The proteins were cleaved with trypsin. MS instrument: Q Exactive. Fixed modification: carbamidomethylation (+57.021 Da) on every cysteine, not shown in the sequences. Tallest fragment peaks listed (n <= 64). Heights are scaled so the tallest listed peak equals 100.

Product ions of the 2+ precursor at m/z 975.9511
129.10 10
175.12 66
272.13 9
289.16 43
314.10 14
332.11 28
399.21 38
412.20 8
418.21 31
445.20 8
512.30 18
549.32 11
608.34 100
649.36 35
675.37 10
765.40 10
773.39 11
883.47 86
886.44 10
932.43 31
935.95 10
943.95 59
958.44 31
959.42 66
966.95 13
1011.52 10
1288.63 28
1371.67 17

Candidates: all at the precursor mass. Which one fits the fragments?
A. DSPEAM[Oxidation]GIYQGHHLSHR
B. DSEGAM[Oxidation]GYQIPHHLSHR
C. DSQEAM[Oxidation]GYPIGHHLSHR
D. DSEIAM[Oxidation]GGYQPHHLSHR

D, that is, DSEIAM[Oxidation]GGYQPHHLSHR. Matches among the b and y ions: 4 for A, 6 for B, 4 for C and 9 for D.

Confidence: 99%
Ion assignments:
y1: 175.12
b3-H2O: 314.10
b3: 332.11
y3: 399.21
b4: 445.20
y4: 512.30
y5: 649.36
y7: 883.47
precursor-CH4SO++: 943.95
precursor-H2O++: 966.95
y8: 1011.52
y11: 1288.63
y12-CH4SO: 1371.67